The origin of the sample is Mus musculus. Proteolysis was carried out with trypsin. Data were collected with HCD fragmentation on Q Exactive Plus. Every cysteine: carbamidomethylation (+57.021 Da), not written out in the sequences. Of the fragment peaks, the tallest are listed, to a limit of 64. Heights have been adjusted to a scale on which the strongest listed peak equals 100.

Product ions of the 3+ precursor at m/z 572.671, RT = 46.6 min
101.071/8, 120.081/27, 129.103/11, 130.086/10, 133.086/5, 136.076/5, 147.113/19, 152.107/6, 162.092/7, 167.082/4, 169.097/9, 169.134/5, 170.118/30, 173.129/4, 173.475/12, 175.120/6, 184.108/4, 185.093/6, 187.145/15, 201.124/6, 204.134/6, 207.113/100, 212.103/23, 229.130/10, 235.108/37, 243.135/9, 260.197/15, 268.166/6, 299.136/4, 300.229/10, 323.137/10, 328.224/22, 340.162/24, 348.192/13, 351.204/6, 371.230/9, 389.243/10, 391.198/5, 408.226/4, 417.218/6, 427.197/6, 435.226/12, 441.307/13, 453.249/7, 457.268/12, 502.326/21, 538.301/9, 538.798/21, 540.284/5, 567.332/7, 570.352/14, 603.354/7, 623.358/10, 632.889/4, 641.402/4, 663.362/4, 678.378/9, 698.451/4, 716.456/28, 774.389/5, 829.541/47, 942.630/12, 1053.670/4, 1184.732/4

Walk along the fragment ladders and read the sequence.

The precursor appears at m/z 572.671 with charge 3+; its neutral mass is 1714.991 Da.

The y-ion series, read from the C-terminus, with a start of 19.018 (water plus a proton):
y1 147.113: +128.095 = K
y2 260.197: +113.084 = L/I
y3 389.243: +129.046 = E
y4 502.326: +113.083 = L/I
y ion 716.456: +214.130 = perhaps L/I + T (order unknown)
y ion 829.541: +113.085 = L/I
y ion 942.630: +113.089 = L/I
y ion 1184.732: +242.102 = perhaps N + Q (order unknown)
Step from the final y ion to the whole peptide (MH+): 531.27 = an open gap

b series (read from the N-terminus; start 1.007, a proton):
b2 235.108: +234.101 = perhaps A + Y, or F + S, or H + P (order unknown)
b3 348.192: +113.084 = L/I
b4 435.226: +87.034 = S
b ion 774.389: +339.163 = an open gap

Between the cleavages of b 435.226 and y 1184.732, by the precursor mass: 97.05 = P

From these steps alone: [234.101]LSP[242.102]LL[214.130]LELK. Leu and Ile weigh the same, so both are written L.

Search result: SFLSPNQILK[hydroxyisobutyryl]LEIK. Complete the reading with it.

SF accounts for the 234.101 gap (calc. 234.100).
NQ accounts for the 242.102 gap (calc. 242.102).
K[hydroxyisobutyryl] accounts for the 214.130 gap (calc. 214.132).
Total: 1714.987 Da calculated, 1714.991 Da from the precursor.

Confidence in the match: very likely, 90%
Identified fragments: a2+ (207.113) | y6+ (829.541) | b2+ (235.108) | y5+ (716.456) | imm. F (120.081) | internal PNQ (340.162) | internal PN (212.103) | internal LK[hydroxyisobutyryl] (328.224) | y4+ (502.326) | y1+ (147.113) | y2+ (260.197) | internal LK[hydroxyisobutyryl]LE (570.352) | internal ILK[hydroxyisobutyryl] (441.307) | b3+ (348.192) | y7+ (942.630) | internal K[hydroxyisobutyryl]LE (457.268) | b4+ (435.226) | y1-H2O+ (129.103) | internal LK[hydroxyisobutyryl]-CO (300.229) | y3+ (389.243) | y1-NH3+ (130.086) | internal LE (243.135) | y3-H2O+ (371.230) | imm. Q (101.071) | internal PNQI (453.249) | internal SPNQ (427.197) | internal SP (185.093) | internal LS (201.124) | b4-H2O+ (417.218) | b7+ (774.389) | y10-NH3++ (632.889) | internal LS-CO (173.129) | y8-NH3+ (1053.670) | internal SP-H2O (167.082) | internal SPN (299.136) | y9+ (1184.732) | y10++ (641.402) | y5-H2O+ (698.451) | internal PN-CO (184.108)